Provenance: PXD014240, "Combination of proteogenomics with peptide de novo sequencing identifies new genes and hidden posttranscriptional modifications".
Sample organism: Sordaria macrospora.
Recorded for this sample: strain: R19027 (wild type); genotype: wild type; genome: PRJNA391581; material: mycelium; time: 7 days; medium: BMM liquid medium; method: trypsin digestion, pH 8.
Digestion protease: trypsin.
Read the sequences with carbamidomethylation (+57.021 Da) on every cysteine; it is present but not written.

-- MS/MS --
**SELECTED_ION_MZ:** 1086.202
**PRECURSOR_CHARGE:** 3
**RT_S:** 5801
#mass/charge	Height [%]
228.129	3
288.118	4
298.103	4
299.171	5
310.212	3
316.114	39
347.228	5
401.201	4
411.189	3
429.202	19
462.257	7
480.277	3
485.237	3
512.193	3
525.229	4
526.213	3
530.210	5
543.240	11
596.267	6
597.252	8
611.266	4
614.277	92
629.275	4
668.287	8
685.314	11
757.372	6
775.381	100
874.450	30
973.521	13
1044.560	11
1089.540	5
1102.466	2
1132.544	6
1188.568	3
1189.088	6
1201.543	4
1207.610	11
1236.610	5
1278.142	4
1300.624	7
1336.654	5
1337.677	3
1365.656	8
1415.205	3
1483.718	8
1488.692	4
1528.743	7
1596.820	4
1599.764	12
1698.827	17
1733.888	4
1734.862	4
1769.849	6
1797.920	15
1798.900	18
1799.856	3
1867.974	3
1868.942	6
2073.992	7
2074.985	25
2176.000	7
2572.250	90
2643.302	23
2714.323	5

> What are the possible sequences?
[Acetyl]-SGELNAAPVLSTPEDHLFEYAVVPTDDTVK
Probability: 0.99

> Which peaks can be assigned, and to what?
| m/z | ion |
|---|---|
| 347.228 | y3 |
| 462.257 | y4 |
| 775.381 | y7 |
| 874.450 | y8 |
| 973.521 | y9 |
| 1044.560 | y10 |
| 1207.610 | y11 |
| 1336.654 | y12 |
| 1483.718 | y13 |
| 1596.820 | y14 |
| 1733.888 | y15 |
| 2074.985 | y18 |
| 1188.568 | y21^2 |
| 2572.250 | y23 |
| 2643.302 | y24 |
| 2714.323 | y25 |
| 316.114 | b3 |
| 429.202 | b4 |
| 543.240 | b5 |
| 614.277 | b6 |
| 685.314 | b7 |
| 757.372 | y7-H2O |
| 1278.142 | y23-NH3^2 |
| 298.103 | b3-H2O |
| 411.189 | b4-H2O |
| 525.229 | b5-H2O |
| 526.213 | b5-NH3 |
| 596.267 | b6-H2O |
| 597.252 | b6-NH3 |
| 668.287 | b7-NH3 |
| 288.118 | a3 |
| 401.201 | a4 |
| 299.171 | internal LNA |
| 310.212 | internal PVL |
| 530.210 | internal PTDDT |
| 629.275 | internal PTDDTV |

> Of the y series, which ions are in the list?
y3, y4, y7, y8, y9, y10, y11, y12, y13, y14, y15, y18, y21, y23, y24 and y25.

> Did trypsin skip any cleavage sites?
None.

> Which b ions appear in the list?
b3, b4, b5, b6 and b7.

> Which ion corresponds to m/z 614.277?
What appears at m/z 614.277 is b6, namely the first 6 residues (SGELNA), charge 1+.